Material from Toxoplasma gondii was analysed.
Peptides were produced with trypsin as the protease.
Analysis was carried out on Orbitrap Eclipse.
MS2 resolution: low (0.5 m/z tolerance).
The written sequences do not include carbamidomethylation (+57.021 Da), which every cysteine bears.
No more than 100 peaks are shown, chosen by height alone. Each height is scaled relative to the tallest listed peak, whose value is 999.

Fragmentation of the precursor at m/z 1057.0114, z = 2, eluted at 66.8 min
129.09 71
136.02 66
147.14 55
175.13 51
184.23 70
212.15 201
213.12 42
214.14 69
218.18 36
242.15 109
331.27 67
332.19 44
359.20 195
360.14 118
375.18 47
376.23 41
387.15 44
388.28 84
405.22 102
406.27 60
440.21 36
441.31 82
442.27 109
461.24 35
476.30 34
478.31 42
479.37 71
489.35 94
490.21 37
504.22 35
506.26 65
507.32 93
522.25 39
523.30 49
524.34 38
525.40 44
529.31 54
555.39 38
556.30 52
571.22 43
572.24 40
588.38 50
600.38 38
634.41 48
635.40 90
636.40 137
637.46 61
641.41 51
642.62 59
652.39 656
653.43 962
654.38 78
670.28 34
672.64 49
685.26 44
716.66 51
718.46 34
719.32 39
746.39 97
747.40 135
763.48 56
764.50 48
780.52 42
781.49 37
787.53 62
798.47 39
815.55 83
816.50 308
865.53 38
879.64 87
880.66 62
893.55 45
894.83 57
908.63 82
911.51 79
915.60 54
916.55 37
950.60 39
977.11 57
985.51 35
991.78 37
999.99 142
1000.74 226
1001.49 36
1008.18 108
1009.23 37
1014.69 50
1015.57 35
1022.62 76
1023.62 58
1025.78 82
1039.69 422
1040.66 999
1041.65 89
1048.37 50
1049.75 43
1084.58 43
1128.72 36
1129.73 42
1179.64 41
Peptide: NPPSCENWNVQAQVTGLAK
Reliability: 90%
Theoretical neutral mass: 2112.0058 Da
Intensity explained: 14%
Bond coverage: 15 of 18
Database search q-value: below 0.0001
Protein match: Sodium/hydrogen exchanger NHE2 (TGME49_299060, A0A125YQE3)
Residues the ladder does not order: P3-C5, N7-W8
Annotated peaks: y1+ = 147.14 | y2+ = 218.18 | y3+ = 331.27 | y4+ = 388.28 | y5+ = 489.35 | y6+ = 588.38 | y7+ = 716.66 | y8+ = 787.53 | y9+ = 915.60 | y10+ = 1014.69 | y11+ = 1128.72 | y18++ = 999.99 | b2+ = 212.15 | b5+ = 556.30 | b6+ = 685.26 | b8+ = 985.51 | y1-H2O+ = 129.09 | a2+ = 184.23 | y5+ 13C = 490.21 | y9+ 13C = 916.55 | y10+ 13C = 1015.57